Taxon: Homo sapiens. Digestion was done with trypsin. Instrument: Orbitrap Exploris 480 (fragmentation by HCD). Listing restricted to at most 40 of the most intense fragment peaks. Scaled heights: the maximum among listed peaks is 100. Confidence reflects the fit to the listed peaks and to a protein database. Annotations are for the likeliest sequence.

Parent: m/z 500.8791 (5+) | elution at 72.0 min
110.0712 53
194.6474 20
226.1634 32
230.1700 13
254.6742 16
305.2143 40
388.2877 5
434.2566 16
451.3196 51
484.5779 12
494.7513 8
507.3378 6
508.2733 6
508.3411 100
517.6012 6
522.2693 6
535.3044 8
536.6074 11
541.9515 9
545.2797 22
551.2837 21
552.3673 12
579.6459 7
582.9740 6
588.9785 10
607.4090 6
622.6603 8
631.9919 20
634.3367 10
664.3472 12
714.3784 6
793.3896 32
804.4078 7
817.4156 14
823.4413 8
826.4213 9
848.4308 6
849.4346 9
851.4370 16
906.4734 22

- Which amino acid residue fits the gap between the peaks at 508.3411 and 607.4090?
  The difference is 99.0679, which corresponds to valine (V), residue mass 99.0684.

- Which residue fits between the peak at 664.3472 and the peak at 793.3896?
  The gap is 129.0424, which matches glutamate (E), residue mass 129.0426.

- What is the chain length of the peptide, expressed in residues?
  Residue count: 16.

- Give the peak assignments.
  110.07 Imm-H; 226.16 y1^2; 254.67 y2^2; 305.21 cleaved tag; 434.26 b1; 451.32 y1; 484.58 b9^3; 508.34 y2; 517.60 b10^3; 522.27 b6^2; 535.30 b2; 551.28 b11^3; 588.98 b12^3; 607.41 y3; 631.99 b13^3; 664.35 b3; 793.39 b4; 817.42 b11-H2O^2; 826.42 b11^2; 906.47 b5

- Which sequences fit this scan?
  [+304.2071]-ETEELHHDRVTLEVGK[+304.2071]
Confidence in the match: 0.99

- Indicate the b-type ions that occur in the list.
  b1, b2, b3, b4, b5, b6, b9, b10, b11, b12 and b13.